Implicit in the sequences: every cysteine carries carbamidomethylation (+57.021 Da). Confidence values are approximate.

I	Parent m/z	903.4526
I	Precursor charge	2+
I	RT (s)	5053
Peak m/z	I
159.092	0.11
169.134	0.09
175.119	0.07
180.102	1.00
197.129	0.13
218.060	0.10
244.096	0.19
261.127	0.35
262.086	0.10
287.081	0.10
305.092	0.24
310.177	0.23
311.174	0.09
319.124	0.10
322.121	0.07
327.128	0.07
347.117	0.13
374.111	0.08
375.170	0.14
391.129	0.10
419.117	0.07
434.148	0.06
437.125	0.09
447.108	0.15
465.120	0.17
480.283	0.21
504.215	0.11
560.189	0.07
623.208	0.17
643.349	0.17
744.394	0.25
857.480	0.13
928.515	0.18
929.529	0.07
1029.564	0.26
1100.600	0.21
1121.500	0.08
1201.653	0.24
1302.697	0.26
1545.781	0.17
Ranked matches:
1. LM(+15.99)NETTATALTYGIYK - confident
Error: -0.6 ppm; Intensity explained: 50%; Backbone bonds with an ion: 12 of 15; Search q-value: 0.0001
Annotation: b2-CH4SO (197.129), b2 (261.127), int M(+15.99)N (262.086), y2 (310.177), b3-CH4SO (311.174), b3 (375.170), int M(+15.99)NE (391.129), y4 (480.283), b4 (504.215), y5 (643.349), y6 (744.394), y7 (857.480), y8 (928.515), y9 (1029.564), y10 (1100.600), y11 (1201.653), y12 (1302.697), y14 (1545.781)

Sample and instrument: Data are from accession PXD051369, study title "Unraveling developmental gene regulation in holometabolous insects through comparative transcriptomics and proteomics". The sample analysed here came from Bombyx mori. The sample: material: whole animal; time: egg, freshly laid (white); stage: egg. The proteins underwent trypsin digestion. Which instrument and fragmentation? Orbitrap Exploris 480 and HCD.